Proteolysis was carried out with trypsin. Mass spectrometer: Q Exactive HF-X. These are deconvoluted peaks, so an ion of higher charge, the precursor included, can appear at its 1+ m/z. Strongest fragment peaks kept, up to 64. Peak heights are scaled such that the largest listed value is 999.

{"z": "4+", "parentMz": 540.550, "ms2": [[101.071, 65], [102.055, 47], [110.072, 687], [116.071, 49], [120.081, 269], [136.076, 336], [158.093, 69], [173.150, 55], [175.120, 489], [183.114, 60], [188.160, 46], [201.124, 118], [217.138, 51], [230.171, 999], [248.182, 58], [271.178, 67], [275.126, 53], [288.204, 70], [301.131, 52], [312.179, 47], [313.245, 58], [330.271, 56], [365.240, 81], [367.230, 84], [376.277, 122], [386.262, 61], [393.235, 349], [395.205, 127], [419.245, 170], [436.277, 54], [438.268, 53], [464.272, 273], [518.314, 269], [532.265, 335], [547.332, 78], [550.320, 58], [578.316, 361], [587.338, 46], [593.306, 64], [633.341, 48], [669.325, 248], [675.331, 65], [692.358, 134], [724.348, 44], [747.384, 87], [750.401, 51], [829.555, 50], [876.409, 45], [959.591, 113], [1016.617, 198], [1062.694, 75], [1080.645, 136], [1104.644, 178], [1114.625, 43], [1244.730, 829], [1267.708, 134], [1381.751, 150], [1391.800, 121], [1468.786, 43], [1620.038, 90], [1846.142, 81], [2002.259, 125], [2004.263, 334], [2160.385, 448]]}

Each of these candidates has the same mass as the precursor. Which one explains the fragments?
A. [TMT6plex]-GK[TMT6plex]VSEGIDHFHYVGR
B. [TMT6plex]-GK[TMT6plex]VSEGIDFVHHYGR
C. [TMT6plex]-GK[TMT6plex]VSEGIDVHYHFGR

Candidate B. Ion matches (b and y): 4 for A, 8 for B and 4 for C.

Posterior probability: 99%
Annotated peaks: 102.055 = Imm-E | 110.072 = Imm-H | 120.081 = Imm-F | 136.076 = Imm-Y | 158.093 = y1-NH3 | 175.120 = y1 | 230.171 = cleaved tag | 395.205 = y3 | 532.265 = y4 | 669.325 = y5 | 959.591 = b5 | 1016.617 = b6 | 1244.730 = b8 | 1391.800 = b9